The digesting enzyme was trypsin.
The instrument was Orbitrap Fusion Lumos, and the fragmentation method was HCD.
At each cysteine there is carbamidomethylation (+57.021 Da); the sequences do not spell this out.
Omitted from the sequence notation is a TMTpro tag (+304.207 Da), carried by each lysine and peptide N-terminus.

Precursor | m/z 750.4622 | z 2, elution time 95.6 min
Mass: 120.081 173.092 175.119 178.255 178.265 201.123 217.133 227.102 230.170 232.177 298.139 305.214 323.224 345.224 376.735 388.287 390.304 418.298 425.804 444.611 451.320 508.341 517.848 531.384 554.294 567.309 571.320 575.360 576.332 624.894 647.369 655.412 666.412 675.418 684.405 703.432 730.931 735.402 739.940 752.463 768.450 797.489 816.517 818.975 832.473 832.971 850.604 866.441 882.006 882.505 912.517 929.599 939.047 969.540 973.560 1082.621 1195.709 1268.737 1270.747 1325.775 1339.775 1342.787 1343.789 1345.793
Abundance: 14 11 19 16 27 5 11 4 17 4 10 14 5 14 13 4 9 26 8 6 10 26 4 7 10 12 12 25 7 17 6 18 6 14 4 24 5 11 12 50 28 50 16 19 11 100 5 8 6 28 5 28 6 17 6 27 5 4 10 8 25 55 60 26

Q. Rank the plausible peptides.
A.
#1 LLGDLLPEAVR, very strong, 99%

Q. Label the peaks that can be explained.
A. y1 at 175.119 | internal PEA at 298.139 | tag ion at 305.214 | y3 at 345.224 | a1 at 390.304 | b1 at 418.298 | b2 at 531.384 | y5-NH3 at 554.294 | y5 at 571.320 | y6 at 684.405 | b4 at 703.432 | y7 at 797.489 | b5 at 816.517 | y8 at 912.517 | b6 at 929.599 | y9 at 969.540 | y10 at 1082.621

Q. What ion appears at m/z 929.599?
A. The ion b6 accounts for m/z 929.599: the first 6 residues (LLGDLL), charge 1+.

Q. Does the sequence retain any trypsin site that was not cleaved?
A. No.